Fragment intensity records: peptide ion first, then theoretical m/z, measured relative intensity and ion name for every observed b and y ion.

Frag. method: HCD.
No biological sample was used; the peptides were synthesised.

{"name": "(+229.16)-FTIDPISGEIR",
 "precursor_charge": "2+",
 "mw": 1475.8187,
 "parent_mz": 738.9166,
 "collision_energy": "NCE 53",
 "productMz": [803.450,771.436,706.397,591.370,561.299,478.286,474.267,417.246,377.239,288.203,281.153,175.119],
 "abundance": [2,27,47,10,5,52,5,2,62,67,1,100],
 "ann": ["b5","y7","b4","b3","y5","b2","y4","y3","b1","y2","y5²⁺","y1"]}

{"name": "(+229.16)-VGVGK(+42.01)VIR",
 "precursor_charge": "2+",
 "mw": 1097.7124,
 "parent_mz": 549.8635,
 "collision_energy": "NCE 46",
 "productMz": [811.524,770.488,713.467,712.456,614.398,557.377,542.350,485.328,387.271,386.260,356.731,329.239,288.203,175.119],
 "abundance": [19,49,8,90,13,4,40,29,7,33,3,32,16,100],
 "ann": ["b6","y7","y6","b5","y5","y4","b4","b3","y3","b2","b5²⁺","b1","y2","y1"]}

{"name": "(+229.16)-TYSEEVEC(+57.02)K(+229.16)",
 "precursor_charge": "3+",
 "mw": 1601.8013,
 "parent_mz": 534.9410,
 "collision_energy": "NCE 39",
 "productMz": [938.467,893.460,839.398,764.417,710.356,665.349,581.313,536.306,494.281,447.234,382.712,376.276,333.178,268.657],
 "abundance": [3,9,30,24,29,84,22,100,77,2,3,71,2,14],
 "ann": ["b6","y5","b5","y4","b4","y3","b3","y2","b2","y5²⁺","y4²⁺","y1","y3²⁺","y2²⁺"]}

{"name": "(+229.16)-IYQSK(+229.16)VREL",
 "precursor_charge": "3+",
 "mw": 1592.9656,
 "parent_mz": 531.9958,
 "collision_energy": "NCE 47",
 "productMz": [1251.726,1088.662,960.604,873.572,721.408,634.376,626.367,589.371,544.835,539.837,516.314,506.318,480.806,437.290,417.246,343.254,261.145,132.102],
 "abundance": [6,3,4,1,11,16,16,9,3,35,8,43,2,1,11,100,1,11],
 "ann": ["y8","y7","y6","y5","b4","b3","y8²⁺","b6²⁺","y7²⁺","b5²⁺","y4","b2","y6²⁺","y5²⁺","y3","b1","y2","y1"]}

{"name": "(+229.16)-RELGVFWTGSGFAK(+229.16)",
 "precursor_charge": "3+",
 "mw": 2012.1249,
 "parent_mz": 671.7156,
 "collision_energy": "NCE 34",
 "productMz": [1218.683,1117.636,1082.583,931.556,896.504,819.435,795.456,784.488,783.917,738.435,710.383,685.419,681.872,651.403,638.356,628.398,609.845,594.381,559.321,515.314,466.282,448.756,447.313,398.232,392.748,386.271,376.276,369.721,343.213,297.694,258.161],
 "abundance": [2,8,8,40,52,6,91,21,14,40,31,7,31,88,42,3,54,35,69,3,72,6,100,2,21,6,68,2,7,8,6],
 "ann": ["b8","b7","y8","b6","y7","b13²⁺","y6","b5","b12²⁺","y5","b11²⁺","b4","b10²⁺","y4","b9²⁺","b3","b8²⁺","y3","b7²⁺","b2","b6²⁺","y7²⁺","y2","y6²⁺","b5²⁺","b1","y1","y5²⁺","b4²⁺","y3²⁺","b2²⁺"]}

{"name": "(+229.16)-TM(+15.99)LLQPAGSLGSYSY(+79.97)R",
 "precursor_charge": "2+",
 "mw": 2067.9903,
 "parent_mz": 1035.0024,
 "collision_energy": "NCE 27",
 "productMz": [1738.787,1591.752,1564.824,1478.667,1365.583,1314.729,1257.707,1237.525,1144.623,1140.472,1069.435,1057.591,1012.414,1000.570,925.382,832.480,812.297,755.276,704.421,668.244,619.266,591.337,505.181,478.253,418.149,331.218,175.119],
 "abundance": [3,6,3,11,5,4,9,93,6,5,19,6,9,13,7,100,19,5,41,8,3,18,8,14,4,14,12],
 "ann": ["y15","y14","b13","y13","y12","b11","b10","y11","b9","y10","y9","b8","y8","b7","y7","b5","y6","y5","b4","y4","y11²⁺","b3","y3","b2","y2","b1","y1"]}

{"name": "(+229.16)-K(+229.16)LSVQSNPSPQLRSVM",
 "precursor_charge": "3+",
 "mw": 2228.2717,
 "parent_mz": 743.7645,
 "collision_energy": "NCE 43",
 "productMz": [1343.674,1215.615,1128.583,1014.540,917.487,886.613,830.455,787.544,733.403,700.512,608.377,605.344,587.428,551.355,507.839,492.260,443.810,415.731,394.276,350.760,294.218,249.127,150.058],
 "abundance": [4,9,6,46,14,10,47,17,10,10,46,11,37,28,69,7,34,7,100,28,30,2,8],
 "ann": ["y12","y11","y10","y9","y8","b4","y7","b3","y6","b2","b7²⁺","y5","b1","b6²⁺","b5²⁺","y4","b4²⁺","y7²⁺","b3²⁺","b2²⁺","b1²⁺","y2","y1"]}

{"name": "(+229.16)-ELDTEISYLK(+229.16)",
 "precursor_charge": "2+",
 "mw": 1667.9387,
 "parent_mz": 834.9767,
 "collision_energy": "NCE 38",
 "productMz": [1310.740,1293.678,1197.656,1180.594,1082.630,1017.530,981.582,930.498,852.539,817.414,739.455,688.371,652.423,587.324,489.360,472.297,376.276,359.213],
 "abundance": [9,8,9,10,22,23,8,27,20,70,46,19,26,99,43,29,100,100],
 "ann": ["y9","b9","y8","b8","y7","b7","y6","b6","y5","b5","y4","b4","y3","b3","y2","b2","y1","b1"]}

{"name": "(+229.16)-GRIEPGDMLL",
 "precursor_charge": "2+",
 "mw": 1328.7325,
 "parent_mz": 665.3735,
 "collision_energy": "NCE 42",
 "productMz": [1085.561,954.521,839.494,685.419,645.328,599.826,543.284,477.764,443.293,420.250,391.740,245.186,132.102],
 "abundance": [2,19,1,4,1,2,7,100,3,2,1,3,2],
 "ann": ["b8","b7","b6","b4","y6","b9²⁺","b8²⁺","b7²⁺","b2","b6²⁺","b5²⁺","y2","y1"]}

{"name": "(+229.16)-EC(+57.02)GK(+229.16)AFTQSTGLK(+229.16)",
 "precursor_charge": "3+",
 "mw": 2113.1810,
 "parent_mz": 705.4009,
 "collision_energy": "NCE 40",
 "productMz": [1467.767,1380.735,1252.676,1181.673,1151.628,1110.636,1004.560,963.567,933.523,878.495,869.964,862.520,813.422,798.480,784.911,769.969,734.461,690.871,647.429,626.842,546.381,519.243,502.784,489.360,467.265,376.276,359.213],
 "abundance": [3,6,10,20,10,20,10,35,15,15,8,24,21,9,12,2,60,32,45,26,61,22,35,24,27,100,45],
 "ann": ["b9","b8","b7","y9","b6","y8","b5","y7","b4","y12²⁺","b12²⁺","y6","b11²⁺","y11²⁺","b10²⁺","y10²⁺","y5","b8²⁺","y4","b7²⁺","y3","b2","b5²⁺","y2","b4²⁺","y1","b1"]}

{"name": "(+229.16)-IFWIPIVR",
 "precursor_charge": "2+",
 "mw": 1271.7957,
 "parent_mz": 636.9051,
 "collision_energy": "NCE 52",
 "productMz": [930.556,789.486,783.488,676.402,597.408,490.323,484.324,387.271,343.254,274.187,175.119],
 "abundance": [4,11,3,47,5,100,29,2,79,12,81],
 "ann": ["y7","b4","y6","b3","y5","b2","y4","y3","b1","y2","y1"]}

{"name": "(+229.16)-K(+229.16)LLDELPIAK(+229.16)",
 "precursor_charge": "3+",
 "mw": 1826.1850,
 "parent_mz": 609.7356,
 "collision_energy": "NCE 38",
 "productMz": [1170.750,1057.666,1014.603,928.623,899.576,813.596,770.534,726.466,700.512,690.947,657.450,634.405,587.428,585.879,560.397,529.337,464.815,447.313,407.302,376.276,350.760,329.228,294.218],
 "abundance": [6,10,3,6,5,1,5,1,1,4,69,7,3,47,18,100,76,47,9,16,9,17,6],
 "ann": ["b6","b5","y7","b4","y6","b3","y5","b9²⁺","b2","b8²⁺","y4","b7²⁺","b1","b6²⁺","y3","b5²⁺","b4²⁺","y2","b3²⁺","y1","b2²⁺","y4²⁺","b1²⁺"]}